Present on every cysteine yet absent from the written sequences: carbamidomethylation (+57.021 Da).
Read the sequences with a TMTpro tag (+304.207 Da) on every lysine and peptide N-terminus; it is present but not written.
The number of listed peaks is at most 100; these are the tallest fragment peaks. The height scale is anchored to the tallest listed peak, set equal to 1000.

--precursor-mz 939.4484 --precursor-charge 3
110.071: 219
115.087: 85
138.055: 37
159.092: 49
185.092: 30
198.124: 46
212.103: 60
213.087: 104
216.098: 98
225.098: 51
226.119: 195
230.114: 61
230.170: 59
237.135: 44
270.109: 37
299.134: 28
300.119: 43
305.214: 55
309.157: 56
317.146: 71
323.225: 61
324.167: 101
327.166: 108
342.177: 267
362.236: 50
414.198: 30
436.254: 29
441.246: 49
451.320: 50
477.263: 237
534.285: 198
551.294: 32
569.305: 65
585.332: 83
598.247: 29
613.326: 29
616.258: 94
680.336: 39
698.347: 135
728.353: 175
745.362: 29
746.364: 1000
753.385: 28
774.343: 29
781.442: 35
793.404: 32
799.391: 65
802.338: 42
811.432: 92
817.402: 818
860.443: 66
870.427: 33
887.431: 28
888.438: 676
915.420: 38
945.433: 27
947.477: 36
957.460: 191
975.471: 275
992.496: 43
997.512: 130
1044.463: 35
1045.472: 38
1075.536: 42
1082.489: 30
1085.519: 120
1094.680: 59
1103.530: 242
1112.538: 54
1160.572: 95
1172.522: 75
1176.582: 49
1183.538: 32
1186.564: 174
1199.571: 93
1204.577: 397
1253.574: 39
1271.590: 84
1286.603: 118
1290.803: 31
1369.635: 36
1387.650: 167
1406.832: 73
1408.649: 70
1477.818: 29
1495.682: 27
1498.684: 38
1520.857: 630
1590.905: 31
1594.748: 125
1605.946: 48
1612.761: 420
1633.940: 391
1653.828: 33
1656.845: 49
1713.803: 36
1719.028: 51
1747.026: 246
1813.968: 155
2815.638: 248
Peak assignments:
y3 +HSV	342.177
y4 +V	441.246
y5 +Q	569.305
y6 +E	698.347
y7 +L	811.432
y8 +W	997.512
y9 +D	1112.538
y10 +S	1199.571
y11 +S	1286.603
y12 +T	1387.650
y14 +PQ	1612.761
y15 +T	1713.803
b1 +G	362.236
b2 +D	477.263
b3 +G	534.285
b5 +PD	746.364
b6 +A	817.402
b7 +A	888.438
b8 +S	975.471
b9 +Q	1103.530
b10 +T	1204.577
y3-H2O	324.167
y5-H2O	551.294
y6-H2O	680.336
y12-H2O	1369.635
y13-NH3	1498.684
y14-H2O	1594.748
b4-H2O	613.326
b5-H2O	728.353
b6-H2O	799.391
b7-H2O	870.427
b8-H2O	957.460
b9-H2O	1085.519
b10-H2O	1186.564
a7	860.443
a8	947.477
a9	1075.536
a10	1176.582
int PD-CO	185.092
int PQ-CO	198.124
int QT-H2O	212.103
int PD	213.087
int SQ	216.098
int HS	225.098
int PQ	226.119
int QT	230.114
int VH	237.135
int DGP	270.109
int SQT-H2O	299.134
int QTP-H2O	309.157
int SQT	317.146
int QTP	327.166
int SQTP	414.198
int PQTSSD	616.258
imm H	110.071
imm W	159.092
whole tag	305.214
Proposed sequence: GDGPDAASQTPQTSSDWLEQVHSV [almost certain, 99%]
Chemical formula: C113[13C]7H183N31[15N]2O45 | Calculated monoisotopic mass: 2815.3221 Da | Precursor mass error: +0.4 ppm | Protein match: Ankyrin repeat and IBR domain-containing protein 1 (Ankib1, D4A731) | Location: 1068-1091 | Order not shown by the fragments: P4-D5, P11-Q12, H22-V24

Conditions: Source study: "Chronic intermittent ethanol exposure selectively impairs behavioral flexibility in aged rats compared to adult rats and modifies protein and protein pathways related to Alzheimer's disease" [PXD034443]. The sample analysed here came from Rattus norvegicus. Sample details: material: hippocampus; time: young adult (8 weeks old at start); tmt mix: ethanol gavage and water gavage rats; fraction: 9. Digested with trypsin. MS used: Q Exactive HF.